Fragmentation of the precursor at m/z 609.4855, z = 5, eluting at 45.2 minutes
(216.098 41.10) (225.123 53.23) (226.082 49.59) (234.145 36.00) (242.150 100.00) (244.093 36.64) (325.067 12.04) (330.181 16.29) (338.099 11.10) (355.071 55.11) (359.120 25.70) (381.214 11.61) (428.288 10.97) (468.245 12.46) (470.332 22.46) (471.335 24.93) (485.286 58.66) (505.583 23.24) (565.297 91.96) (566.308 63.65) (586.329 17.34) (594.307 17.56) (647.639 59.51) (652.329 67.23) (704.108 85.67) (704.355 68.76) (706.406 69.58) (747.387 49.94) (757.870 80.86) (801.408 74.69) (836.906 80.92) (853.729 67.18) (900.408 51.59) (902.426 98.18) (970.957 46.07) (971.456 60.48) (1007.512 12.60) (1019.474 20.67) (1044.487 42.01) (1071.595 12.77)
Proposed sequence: LQNEDENIFHMASPTERNHQSPSFSK
Reliability: 99%
Lower-ranked matches: n/a
Modified residues: none
Chemical formula: C129H195N39O45S
Monoisotopic mass: 3042.3890 Da
Error: +0.7 ppm
Matched intensity: 59%
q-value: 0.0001
Species: Mus musculus
Observed mass: 3042.391 Da
Stretches of unproven order: L1-Q2, N3-E4, D5-I8, A12-S13, P14-Q20, S25-K26
Fragment ions: 216.10 QS internal, 225.12 b2-NH3, 226.08 NE-H2O internal, 234.15 y2, 242.15 b2, 244.09 NE internal, 359.12 NED internal, 381.21 y3, 468.25 y4, 505.58 y13(3+), 565.30 y5, 647.64 y17(3+), 652.33 y6, 757.87 y13(2+), 836.91 y15(2+), 853.73 y22(3+), 902.43 y16(2+), 970.96 y17(2+), 971.46 y17(2+)+i, 1044.49 y18(2+)

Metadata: In terms of species, the sample is from Mus musculus. Cleaved with trypsin. These are HCD spectra acquired on Q Exactive HF-X.